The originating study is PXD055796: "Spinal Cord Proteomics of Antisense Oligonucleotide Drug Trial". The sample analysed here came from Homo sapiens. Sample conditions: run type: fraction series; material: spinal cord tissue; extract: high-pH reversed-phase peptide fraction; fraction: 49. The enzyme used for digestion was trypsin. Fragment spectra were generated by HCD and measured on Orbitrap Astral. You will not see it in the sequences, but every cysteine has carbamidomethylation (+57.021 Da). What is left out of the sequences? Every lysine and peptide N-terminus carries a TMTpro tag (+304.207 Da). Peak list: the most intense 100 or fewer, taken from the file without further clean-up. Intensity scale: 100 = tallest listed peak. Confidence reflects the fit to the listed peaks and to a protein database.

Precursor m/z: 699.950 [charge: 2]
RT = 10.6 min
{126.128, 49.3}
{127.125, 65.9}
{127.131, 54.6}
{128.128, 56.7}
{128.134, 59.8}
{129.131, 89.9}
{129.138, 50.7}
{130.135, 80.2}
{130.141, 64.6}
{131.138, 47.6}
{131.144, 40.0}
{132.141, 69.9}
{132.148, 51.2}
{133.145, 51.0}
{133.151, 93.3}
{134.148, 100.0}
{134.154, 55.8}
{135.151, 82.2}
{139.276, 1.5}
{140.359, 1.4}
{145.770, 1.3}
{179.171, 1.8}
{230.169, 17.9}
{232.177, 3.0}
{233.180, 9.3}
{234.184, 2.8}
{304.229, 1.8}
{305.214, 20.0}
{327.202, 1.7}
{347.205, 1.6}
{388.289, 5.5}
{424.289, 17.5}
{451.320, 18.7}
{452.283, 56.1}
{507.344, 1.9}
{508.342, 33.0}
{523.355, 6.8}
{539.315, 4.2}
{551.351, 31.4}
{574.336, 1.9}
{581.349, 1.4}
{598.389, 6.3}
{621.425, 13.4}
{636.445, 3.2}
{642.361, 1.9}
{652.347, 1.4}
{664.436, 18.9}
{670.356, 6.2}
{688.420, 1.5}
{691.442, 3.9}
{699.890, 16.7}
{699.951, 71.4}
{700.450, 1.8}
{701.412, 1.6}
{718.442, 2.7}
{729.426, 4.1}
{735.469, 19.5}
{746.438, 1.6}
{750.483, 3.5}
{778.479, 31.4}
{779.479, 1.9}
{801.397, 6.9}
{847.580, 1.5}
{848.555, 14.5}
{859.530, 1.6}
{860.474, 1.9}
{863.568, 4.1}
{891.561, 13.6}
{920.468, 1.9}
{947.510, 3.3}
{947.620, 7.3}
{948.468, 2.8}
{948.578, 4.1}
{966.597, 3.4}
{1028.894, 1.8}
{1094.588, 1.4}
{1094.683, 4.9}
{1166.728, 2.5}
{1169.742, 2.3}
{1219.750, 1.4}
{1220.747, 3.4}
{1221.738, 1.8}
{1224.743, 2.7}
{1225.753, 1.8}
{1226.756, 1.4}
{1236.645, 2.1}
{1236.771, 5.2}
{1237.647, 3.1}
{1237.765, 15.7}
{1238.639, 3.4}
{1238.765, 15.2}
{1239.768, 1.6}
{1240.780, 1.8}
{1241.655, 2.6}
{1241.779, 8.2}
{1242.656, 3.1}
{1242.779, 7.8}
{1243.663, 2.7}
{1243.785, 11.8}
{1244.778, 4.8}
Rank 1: FVLNLGK
Match confidence: high, 99%
Formula: C54[13C]14H113N11[15N]4O15
Monoisotopic mass: 1397.8892 Da
Bonds covered: 6 of 6
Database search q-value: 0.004
Organism: Homo sapiens
Observed mass: 1397.885 Da
Stretches of unproven order: none
Peaks accounted for: 126.128 reporter | 127.125 reporter | 127.131 reporter | 128.128 reporter | 128.134 reporter | 129.131 reporter | 129.138 reporter | 130.135 reporter | 130.141 reporter | 131.138 reporter | 131.144 reporter | 132.141 reporter | 132.148 reporter | 133.145 reporter | 133.151 reporter | 134.148 reporter | 134.154 reporter | 135.151 reporter | 305.214 intact tag | 327.202 internal VLN | 424.289 a1 | 451.320 y1 | 452.283 b1 | 508.342 y2 | 523.355 a2 | 551.351 b2 | 621.425 y3 | 636.445 a3 | 664.436 b3 | 691.442 prec-NH3^2 | 699.951 prec^2 | 700.450 prec^2 13C | 718.442 y4-NH3 | 735.469 y4 | 750.483 a4 | 778.479 b4 | 779.479 b4 13C | 848.555 y5 | 863.568 a5 | 891.561 b5 | 947.620 y6 | 948.578 b6